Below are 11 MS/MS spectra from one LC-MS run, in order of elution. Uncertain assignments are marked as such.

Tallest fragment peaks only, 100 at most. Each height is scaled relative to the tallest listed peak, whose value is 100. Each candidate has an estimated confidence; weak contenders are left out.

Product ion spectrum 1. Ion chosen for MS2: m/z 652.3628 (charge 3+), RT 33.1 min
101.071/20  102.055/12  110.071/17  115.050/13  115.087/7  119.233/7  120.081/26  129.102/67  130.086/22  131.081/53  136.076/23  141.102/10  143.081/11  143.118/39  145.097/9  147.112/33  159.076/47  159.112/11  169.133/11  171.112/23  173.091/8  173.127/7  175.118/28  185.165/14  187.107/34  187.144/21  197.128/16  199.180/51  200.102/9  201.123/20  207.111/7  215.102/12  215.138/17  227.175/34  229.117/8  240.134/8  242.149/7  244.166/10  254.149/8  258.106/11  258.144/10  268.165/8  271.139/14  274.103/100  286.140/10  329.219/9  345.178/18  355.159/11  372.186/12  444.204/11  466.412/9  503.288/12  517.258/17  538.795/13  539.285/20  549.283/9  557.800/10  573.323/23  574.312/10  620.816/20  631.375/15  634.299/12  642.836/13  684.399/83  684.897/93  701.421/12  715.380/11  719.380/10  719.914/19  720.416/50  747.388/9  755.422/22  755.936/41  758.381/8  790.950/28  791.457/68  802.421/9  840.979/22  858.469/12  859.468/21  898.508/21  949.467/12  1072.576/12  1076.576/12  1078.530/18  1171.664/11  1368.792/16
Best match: SADVAAAPVVK[+114.0429]EKPITDK at M+2
Match confidence: 0.85
Not ruled out: SADVAAAPVVKEK[+114.0429]PITDK at M+2 [0.10]
Calculated mass: 1952.0579 Da
Explained peaks (top candidate):
ion	m/z
b3	274.103
y11^2+ isotope	684.897
y11^2+	684.399
y14^2+ isotope	791.457
y1-18	129.102
a2	131.081
y12^2+ isotope	720.416
b2	159.076
y1	147.112
y14^2+	790.950
y5	573.323
y13^2+	755.422
y1-17	130.086
y12^2+	719.914
y3-18	345.178
y6	701.421
immonium E	102.055
b5	444.204
y9	1171.664
b4-18	355.159
int. ADV	286.140
y3-18^2+	173.091
int. APV	268.165
int. AAP	240.134
int. VAA	242.149

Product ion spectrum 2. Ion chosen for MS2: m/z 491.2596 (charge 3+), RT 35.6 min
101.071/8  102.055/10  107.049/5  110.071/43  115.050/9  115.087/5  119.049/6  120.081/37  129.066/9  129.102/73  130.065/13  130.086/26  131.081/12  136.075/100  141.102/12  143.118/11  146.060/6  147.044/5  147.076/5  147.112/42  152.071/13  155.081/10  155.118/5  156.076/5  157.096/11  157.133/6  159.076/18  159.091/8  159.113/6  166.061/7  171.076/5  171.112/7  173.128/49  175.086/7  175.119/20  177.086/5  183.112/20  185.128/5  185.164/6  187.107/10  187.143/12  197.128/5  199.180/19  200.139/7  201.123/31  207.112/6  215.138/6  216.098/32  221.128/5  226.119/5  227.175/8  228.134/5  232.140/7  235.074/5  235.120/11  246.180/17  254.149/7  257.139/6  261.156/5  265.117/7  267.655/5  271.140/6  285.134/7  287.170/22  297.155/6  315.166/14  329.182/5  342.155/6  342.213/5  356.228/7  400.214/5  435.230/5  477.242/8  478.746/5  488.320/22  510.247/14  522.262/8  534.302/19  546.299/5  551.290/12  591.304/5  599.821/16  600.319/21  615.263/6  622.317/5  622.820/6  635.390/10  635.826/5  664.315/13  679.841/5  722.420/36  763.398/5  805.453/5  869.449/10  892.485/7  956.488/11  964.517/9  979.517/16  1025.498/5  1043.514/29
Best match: ISAGVSSM[+15.9949]SFK[+114.0429]VK at M+1
Match confidence: 0.99
Calculated mass: 1469.7548 Da
Explained peaks:
ion	m/z
y1-18	129.102
a2	173.128
y1	147.112
immonium F	120.081
y5	722.420
int. SAG	216.098
b2	201.123
y8	1043.514
y1-17	130.086
y3	488.320
b2-18	183.112
y2	246.180
y8-64	979.517
int. SAGV	315.166
y7	956.488
y4	635.390
y6	869.449
y8^2+	522.262
int. SFK[+114.0429]	477.242
y7-64	892.485
b3-18	254.149
y11^2+	635.826
y6^2+	435.230
y10-18^2+	591.304
int. AGV	228.134
y7^2+	478.746
b4	329.182
y8-18	1025.498
y6-64	805.453

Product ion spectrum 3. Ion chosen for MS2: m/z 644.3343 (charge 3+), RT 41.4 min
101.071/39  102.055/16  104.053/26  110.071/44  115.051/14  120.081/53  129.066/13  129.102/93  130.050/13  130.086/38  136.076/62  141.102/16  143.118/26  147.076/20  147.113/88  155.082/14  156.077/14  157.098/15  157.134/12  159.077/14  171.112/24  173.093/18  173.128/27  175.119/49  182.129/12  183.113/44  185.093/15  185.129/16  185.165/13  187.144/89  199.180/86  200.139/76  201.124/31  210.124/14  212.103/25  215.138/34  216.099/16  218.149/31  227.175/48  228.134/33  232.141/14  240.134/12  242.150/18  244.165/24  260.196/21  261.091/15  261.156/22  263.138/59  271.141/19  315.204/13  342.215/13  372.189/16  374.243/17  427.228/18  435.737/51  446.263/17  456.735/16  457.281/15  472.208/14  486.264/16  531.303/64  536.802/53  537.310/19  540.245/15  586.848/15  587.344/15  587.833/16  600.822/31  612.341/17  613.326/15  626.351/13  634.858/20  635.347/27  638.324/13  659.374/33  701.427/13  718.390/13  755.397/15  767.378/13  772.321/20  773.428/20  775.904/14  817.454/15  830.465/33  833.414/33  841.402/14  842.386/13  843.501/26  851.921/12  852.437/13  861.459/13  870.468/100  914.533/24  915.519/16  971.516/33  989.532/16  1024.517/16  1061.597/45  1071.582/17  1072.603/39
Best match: QVMEEK[+114.0429]VTPNNVDIAK at M+2
Match confidence: 0.99
Calculated mass: 1927.9673 Da
Explained peaks:
ion	m/z
y8	870.468
y1-18	129.102
y1	147.113
a2	200.139
y8^2+	435.737
a1	101.071
y1-17	130.086
y9	971.516
y6	659.374
b2	228.134
y2	218.149
y2-17	201.124
immonium M	104.053
y7	773.428
y8-17^2+	427.228
y4	446.263
immonium E	102.055
y9^2+	486.264
y7-18	755.397
b2-18	210.124
b6-18	841.402

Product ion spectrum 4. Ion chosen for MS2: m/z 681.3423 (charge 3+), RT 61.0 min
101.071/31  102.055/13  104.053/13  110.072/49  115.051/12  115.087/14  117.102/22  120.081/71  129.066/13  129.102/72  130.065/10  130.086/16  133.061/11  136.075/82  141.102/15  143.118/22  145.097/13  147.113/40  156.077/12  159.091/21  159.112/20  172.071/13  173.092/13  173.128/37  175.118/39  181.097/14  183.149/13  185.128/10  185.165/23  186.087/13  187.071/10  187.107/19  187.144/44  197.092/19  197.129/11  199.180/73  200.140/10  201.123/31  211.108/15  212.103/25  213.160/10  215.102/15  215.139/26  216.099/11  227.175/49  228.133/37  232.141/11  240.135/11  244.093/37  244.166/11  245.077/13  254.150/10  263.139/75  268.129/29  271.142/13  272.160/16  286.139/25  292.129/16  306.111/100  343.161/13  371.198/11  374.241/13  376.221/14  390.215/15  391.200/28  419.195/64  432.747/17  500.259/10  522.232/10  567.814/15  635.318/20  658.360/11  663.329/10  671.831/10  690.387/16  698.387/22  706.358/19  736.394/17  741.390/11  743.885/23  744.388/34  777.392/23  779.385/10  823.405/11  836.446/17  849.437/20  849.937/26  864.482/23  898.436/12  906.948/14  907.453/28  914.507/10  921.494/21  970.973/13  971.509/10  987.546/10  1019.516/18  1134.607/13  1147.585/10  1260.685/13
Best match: VQDPNPELQK[+114.0429]AALESMR at M+2
Match confidence: 0.80
Not ruled out: VQDPN[+0.9840]PELQK[+114.0429]AALESMR at M+1 [0.05]
Explained peaks (top candidate):
ion	m/z
y1	175.118
b2	228.133
y12^2+ isotope	744.388
immonium Q	101.071
y15^2+ isotope	907.453
y14^2+ isotope	849.937
y12^2+	743.885
y7	777.392
y14^2+	849.437
y5	635.318
y6	706.358
b2-17	211.108
y15^2+	906.948
immonium M	104.053
y16^2+	970.973
b3	343.161
immonium E	102.055
y15-17^2+	898.436
y9	1147.585
a2	200.140
y4	522.232

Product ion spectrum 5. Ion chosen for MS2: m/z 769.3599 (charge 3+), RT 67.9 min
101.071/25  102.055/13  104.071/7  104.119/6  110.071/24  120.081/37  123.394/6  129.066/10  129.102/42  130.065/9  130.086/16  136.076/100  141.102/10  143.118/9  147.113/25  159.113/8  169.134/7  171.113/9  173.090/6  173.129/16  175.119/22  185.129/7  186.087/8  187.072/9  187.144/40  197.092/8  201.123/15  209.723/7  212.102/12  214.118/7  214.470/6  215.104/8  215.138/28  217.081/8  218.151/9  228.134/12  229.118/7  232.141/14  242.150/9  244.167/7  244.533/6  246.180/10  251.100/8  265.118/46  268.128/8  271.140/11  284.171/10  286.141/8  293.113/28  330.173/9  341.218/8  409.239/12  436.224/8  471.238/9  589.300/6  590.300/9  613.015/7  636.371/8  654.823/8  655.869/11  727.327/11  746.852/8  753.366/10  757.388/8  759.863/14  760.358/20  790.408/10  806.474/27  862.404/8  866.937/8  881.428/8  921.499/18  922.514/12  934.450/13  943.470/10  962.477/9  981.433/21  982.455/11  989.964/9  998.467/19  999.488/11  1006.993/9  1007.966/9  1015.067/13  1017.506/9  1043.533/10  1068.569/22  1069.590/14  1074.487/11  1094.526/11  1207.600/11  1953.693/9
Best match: YEQGSSDGGNK[+114.0429]FDGLNLYVK at M+1
Match confidence: 0.50
Not ruled out: YEQGSSDGGN[+0.9840]K[+114.0429]FDGLNLYVK [0.30]; YEQ[+0.9840]GSSDGGNK[+114.0429]FDGLNLYVK [0.05]
Explained peaks (top candidate):
ion	m/z
immonium Y	136.076
a2	265.118
y1-18	129.102
immonium F	120.081
b2	293.113
y7	806.474
y1	147.113
immonium Q	101.071
y9	1068.569
y18-17^2+	998.467
y8	921.499
y1-17	130.086
y17-17^2+	934.450
immonium E	102.055
y3	409.239
y2	246.180
y18^2+	1006.993
y15-17^2+	862.404
y5	636.371
int. DGL	286.141
int. LNL	341.218

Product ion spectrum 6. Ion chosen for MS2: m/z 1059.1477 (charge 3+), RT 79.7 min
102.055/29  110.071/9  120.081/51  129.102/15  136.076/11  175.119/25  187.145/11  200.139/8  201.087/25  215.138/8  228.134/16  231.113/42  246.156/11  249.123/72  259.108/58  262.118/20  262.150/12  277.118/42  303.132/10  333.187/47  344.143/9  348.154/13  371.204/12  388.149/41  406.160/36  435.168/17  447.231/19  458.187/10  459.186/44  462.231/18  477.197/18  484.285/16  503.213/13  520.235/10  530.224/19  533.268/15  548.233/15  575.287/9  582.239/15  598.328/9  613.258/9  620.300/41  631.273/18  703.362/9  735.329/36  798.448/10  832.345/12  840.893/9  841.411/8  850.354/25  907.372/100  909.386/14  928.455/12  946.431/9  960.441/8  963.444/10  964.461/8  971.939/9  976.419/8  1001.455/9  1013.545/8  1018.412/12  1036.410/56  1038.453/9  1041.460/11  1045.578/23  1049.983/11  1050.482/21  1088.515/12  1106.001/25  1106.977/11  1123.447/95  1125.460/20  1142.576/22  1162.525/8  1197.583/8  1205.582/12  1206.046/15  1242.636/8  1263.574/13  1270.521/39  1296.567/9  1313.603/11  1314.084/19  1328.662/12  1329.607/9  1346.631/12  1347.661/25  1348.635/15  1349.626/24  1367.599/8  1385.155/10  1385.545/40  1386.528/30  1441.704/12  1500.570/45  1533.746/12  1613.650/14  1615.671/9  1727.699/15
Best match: EFEAATNSLK[+114.0429]QLNLDDFSEGDDSAESAR at M+2
Match confidence: 0.98
Calculated mass: 3172.4069 Da
Explained peaks:
ion	m/z
y9	907.372
y11	1123.447
a2	249.123
b2-18	259.108
y10	1036.410
immonium F	120.081
y3	333.187
y14	1500.570
b4-18	459.186
b2	277.118
b3-18	388.149
y6	620.300
y13	1385.545
y12	1270.521
b3	406.160
y7	735.329
a1	102.055
y1	175.119
b8	850.354
y19^2+	1106.001
int. EA	201.087
b5-18	530.224
b4	477.197
y4	462.231
b6-18	631.273
int. LN	228.134
int. LK[+114.0429]Q	484.285
y21^2+	1206.046
b5	548.233
y5	533.268
y16	1727.699
y15	1613.650
int. FEA	348.154
int. K[+114.0429]Q	371.204
b8-18	832.345
b10	1205.582
y10-18	1018.412
y2	246.156
y23^2+	1313.603
int. TNS	303.132
int. NLDD	458.187
b9	963.444
int. LDD	344.143
int. K[+114.0429]QLN	598.328
y18-17^2+	976.419
b20^2+	1162.525
int. LN-28	200.139

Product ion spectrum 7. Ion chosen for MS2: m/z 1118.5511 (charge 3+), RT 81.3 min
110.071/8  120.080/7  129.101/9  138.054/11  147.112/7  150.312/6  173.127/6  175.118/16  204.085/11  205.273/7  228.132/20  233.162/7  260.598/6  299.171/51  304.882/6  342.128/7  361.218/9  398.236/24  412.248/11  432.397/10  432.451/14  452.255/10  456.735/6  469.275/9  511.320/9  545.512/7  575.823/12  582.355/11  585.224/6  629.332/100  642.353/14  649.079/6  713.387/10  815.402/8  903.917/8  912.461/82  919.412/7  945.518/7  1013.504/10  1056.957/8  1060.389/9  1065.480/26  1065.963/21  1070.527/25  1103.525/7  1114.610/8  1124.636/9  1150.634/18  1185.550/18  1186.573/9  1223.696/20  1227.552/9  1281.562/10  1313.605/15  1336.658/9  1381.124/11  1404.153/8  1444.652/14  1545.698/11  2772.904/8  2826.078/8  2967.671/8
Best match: INALVATAQK[+114.0429]VPEDGWTMQDGTPWPGNSVR at M+1
Match confidence: 0.99
Calculated mass: 3351.6306 Da
Explained peaks:
ion	m/z
y6	629.332
y8	912.461
b3	299.171
y10	1070.527
int. NALV	398.236
b11	1223.696
b2	228.132
y11	1185.550
y1	175.118
y12	1313.605
y13	1444.652
b6	582.355
y14	1545.698
b4	412.248
y9	1013.504
y21-17^2+	1227.552
y3	361.218
b10	1124.636
b5	511.320
y19-17^2+	1056.957
y7	815.402
int. PED	342.128
int. PEDGW	585.224
y8^2+	456.735

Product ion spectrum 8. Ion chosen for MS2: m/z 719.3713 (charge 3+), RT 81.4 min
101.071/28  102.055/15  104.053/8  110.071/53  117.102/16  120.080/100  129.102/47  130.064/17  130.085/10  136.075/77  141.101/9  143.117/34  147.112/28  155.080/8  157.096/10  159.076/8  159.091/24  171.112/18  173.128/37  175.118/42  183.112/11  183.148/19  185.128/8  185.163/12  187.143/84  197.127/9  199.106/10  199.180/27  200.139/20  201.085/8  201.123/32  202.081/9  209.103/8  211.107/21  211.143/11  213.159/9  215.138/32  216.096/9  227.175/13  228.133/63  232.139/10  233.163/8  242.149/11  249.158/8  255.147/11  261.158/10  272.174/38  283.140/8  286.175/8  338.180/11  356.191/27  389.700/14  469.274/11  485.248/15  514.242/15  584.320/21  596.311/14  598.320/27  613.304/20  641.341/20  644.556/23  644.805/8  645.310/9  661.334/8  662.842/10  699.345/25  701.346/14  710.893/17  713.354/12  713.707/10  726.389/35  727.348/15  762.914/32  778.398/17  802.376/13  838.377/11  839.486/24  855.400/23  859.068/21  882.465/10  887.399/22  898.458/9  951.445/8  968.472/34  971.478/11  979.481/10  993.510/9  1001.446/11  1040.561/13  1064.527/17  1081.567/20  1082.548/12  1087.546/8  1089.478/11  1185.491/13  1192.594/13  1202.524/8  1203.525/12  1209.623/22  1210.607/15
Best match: AYAHAVLLLNSNGMDVFYR at M+2
Match confidence: 0.98
Calculated mass: 2153.0728 Da
Explained peaks:
ion	m/z
immonium F	120.080
immonium Y	136.075
immonium H	110.071
y1	175.118
b7	726.389
y5	699.345
b8	839.486
y7	887.399
y4	584.320
b6	613.304
y3	485.248
b5	514.242
y10-17	1185.491
y10 isotope	1203.525
y8	1001.446
y2	338.180
b13^2+	662.842
y10	1202.524
immonium M	104.053

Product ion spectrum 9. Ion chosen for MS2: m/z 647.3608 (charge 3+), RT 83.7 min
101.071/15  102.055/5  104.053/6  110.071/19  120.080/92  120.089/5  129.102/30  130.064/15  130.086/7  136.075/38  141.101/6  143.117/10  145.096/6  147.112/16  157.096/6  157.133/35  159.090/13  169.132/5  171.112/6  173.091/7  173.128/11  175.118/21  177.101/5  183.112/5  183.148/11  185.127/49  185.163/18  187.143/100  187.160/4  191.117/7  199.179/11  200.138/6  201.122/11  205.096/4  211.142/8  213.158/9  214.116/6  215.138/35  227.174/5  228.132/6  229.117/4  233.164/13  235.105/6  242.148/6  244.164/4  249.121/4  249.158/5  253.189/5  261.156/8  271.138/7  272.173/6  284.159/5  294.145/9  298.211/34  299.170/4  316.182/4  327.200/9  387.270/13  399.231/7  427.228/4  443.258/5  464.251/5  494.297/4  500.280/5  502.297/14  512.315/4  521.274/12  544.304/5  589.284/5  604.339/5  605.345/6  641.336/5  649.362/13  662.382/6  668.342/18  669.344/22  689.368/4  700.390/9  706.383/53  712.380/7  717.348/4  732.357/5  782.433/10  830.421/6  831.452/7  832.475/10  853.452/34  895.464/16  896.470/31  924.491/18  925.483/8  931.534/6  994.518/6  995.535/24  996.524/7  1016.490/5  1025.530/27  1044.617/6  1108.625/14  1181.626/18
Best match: TLTSLK[+114.0429]GVTAFGFDLVR at M+1
Match confidence: 0.99
Calculated mass: 1938.0575 Da
Explained peaks:
ion	m/z
a2	187.143
immonium F	120.080
y6	706.383
b2	215.138
y7	853.452
y9	1025.530
y1	175.118
y11	1181.626
y8	924.491
y4	502.297
y5	649.362
y3	387.270
b7-18^2+	399.231
y12^2+	712.380
int. TSLK[+114.0429]	544.304
int. SLK[+114.0429]	443.258
int. SLK[+114.0429]G	500.280
b3	316.182
int. LK[+114.0429]GV	512.315
y7^2+	427.228

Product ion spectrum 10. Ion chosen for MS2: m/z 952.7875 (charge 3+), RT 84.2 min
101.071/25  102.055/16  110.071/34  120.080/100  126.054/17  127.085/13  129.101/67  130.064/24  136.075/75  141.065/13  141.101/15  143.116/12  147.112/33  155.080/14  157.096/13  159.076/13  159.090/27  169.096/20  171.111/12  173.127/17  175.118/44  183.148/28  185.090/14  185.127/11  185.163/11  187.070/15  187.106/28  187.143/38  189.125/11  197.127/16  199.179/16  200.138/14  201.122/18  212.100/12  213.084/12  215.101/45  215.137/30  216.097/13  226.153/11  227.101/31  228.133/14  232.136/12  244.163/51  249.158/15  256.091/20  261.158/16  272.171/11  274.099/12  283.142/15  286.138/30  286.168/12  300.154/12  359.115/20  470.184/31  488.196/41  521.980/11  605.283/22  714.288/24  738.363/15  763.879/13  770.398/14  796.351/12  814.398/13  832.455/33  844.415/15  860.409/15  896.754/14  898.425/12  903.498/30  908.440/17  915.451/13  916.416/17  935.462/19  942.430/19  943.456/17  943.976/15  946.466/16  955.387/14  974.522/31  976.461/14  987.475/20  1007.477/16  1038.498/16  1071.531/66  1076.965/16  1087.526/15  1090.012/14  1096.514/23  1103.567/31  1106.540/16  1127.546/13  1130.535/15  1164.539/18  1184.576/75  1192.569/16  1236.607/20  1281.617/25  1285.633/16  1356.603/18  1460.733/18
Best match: VDASDPEPEDLIDDQLEAAGFK[+114.0429]AAPK at M+1
Match confidence: 0.90
Calculated mass: 2854.3509 Da
Explained peaks:
ion	m/z
immonium F	120.080
y21^2+	1184.576
y1-18	129.101
y19^2+	1071.531
y2	244.163
b2	215.101
b5	488.196
y7	832.455
y1	147.112
y9	974.522
b5-18	470.184
y10	1103.567
y8	903.498
b3	286.138
a2	187.106
immonium Q	101.071
b7	714.288
int. DAS-18	256.091
int. DDQ	359.115
immonium E	102.055
y20-17^2+	1127.546
int. DAS	274.099
y2-18	226.153

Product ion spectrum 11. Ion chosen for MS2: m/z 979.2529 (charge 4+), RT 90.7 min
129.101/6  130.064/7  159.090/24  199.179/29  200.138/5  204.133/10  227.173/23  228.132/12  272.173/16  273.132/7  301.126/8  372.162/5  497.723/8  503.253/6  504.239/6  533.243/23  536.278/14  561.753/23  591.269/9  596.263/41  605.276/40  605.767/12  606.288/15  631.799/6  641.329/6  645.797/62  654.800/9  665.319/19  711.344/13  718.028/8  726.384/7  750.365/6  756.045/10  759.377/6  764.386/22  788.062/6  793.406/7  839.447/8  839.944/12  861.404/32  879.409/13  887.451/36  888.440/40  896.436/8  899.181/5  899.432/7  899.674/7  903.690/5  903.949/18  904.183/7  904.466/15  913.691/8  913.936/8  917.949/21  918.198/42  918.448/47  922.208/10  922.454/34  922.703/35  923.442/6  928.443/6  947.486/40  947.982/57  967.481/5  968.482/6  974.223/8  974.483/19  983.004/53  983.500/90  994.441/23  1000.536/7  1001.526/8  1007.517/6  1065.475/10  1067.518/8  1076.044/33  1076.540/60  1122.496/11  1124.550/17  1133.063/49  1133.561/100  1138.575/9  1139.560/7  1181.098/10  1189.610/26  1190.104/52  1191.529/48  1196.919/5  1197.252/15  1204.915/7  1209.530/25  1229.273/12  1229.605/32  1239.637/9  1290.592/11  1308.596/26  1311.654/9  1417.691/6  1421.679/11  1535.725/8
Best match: LLPPGGQVEVDDAGSVINWASENLK[+114.0429]AHLPTSVNAN[+0.9840]GK at M+1
Match confidence: 0.70
Not ruled out: LLPPGGQVEVDDAGSVINWASENLK[+114.0429]AHLPTSVN[+0.9840]ANGK at M+1 [0.10]; anything else [0.20]
Explained peaks (top candidate):
ion	m/z
y20^2+	1133.561
y18^2+	983.500
y19^2+	1076.540
y17^2+	947.982
y21^2+	1190.104
y9	888.440
y35^4+ isotope	922.703
y35^4+	922.454
y35^3+	1229.605
a2	199.179
immonium W	159.090
b2	227.173
y20-18^2+	1124.550
y34^3+	1197.252
y16^2+	904.466
int. PPGGQV	536.278
y15^2+	839.944
y2	204.133
y20^3+	756.045
y21-18^2+	1181.098
y24^2+	1311.654
y11	1138.575
y22^2+	1239.637
y19^3+	718.028
y10	1001.526
y13^2+	726.384
b15-18	1417.691
y1-18	129.101
y5	504.239

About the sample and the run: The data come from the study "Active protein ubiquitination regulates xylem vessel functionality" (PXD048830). Origin (species): Arabidopsis thaliana. Recorded for this sample: material: seedling; treatment: dexamethasone (DEX); dose: 10 uM; time: 6 h; medium: Murashige and Skoog medium; extract: ubiquitin remnant (K-ε-GG) peptide immunoprecipitation. The enzyme used for digestion was trypsin. The instrument in this experiment was Q Exactive Plus; ions were fragmented by HCD.